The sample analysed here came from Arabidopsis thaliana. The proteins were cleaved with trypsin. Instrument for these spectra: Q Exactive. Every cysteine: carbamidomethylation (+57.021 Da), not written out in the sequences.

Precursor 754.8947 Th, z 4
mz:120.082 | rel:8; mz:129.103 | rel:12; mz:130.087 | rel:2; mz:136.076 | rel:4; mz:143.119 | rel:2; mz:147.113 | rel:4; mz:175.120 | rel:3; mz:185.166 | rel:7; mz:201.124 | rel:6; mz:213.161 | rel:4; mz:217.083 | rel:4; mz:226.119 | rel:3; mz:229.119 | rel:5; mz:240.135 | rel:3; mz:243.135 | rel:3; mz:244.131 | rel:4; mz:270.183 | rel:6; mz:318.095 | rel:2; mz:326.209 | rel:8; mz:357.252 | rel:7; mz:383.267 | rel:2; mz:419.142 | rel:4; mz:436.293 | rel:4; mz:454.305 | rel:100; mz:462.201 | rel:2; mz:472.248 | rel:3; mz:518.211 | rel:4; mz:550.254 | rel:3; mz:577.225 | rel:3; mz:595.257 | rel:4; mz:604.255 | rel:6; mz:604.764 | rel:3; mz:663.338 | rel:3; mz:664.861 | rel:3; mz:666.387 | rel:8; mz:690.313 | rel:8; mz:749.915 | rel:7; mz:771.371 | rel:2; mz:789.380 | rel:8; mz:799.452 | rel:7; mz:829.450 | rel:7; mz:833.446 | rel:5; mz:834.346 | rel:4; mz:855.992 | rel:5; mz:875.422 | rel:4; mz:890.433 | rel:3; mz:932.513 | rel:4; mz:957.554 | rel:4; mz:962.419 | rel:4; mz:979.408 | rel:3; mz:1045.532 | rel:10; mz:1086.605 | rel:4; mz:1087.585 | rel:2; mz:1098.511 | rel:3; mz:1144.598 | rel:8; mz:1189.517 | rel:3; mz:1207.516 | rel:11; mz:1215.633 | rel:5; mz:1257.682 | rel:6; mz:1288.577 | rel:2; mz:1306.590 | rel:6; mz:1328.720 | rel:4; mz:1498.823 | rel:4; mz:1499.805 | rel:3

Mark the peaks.
129.10: y1-H2O, 130.09: y1-NH3, 136.08: imm Y, 147.11: y1, 185.17: internal-VI-CO, 201.12: a2, 213.16: internal-VI, 217.08: internal-TD, 229.12: b2, 243.14: internal-LE, 244.13: internal-DK, 270.18: internal-IVG, 318.10: internal-DSD, 357.25: y3, 383.27: internal-IVGI, 419.14: internal-TDSD, 436.29: y4-H2O, 454.31: y4, 462.20: internal-DKW(diox), 472.25: b4, 550.25: internal-EEKY, 577.23: internal-DDKW(diox), 595.26: b10-H2O²⁺, 604.26: b10²⁺, 664.86: y11²⁺, 666.39: y6, 690.31: b5, 749.92: y13²⁺, 771.37: b6-H2O, 789.38: b6, 799.45: y14²⁺, 829.45: y7, 855.99: y15²⁺, 890.43: b7, 957.55: y8, 1189.52: b10-H2O, 1207.52: b10, 1215.63: y10, 1288.58: b11-H2O, 1306.59: b11, 1328.72: y11, 1498.82: y13

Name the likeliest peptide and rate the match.
IDDKW(diox)VTDSDVIVGILEEKYPDPPLK
Probability correct: 0.90
Other contenders: nothing close

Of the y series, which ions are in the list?
y1, y3, y4, y6, y7, y8, y10, y11, y13, y14 and y15.

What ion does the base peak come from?
m/z: 454.305 | Ion: y4 | Description: the last 4 residues (PPLK), charge 1+

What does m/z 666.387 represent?
The peak at m/z 666.387 belongs to y6, i.e. the last 6 residues (PDPPLK), charge 1+.

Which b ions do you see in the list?
b2, b4, b5, b6, b7, b10 and b11.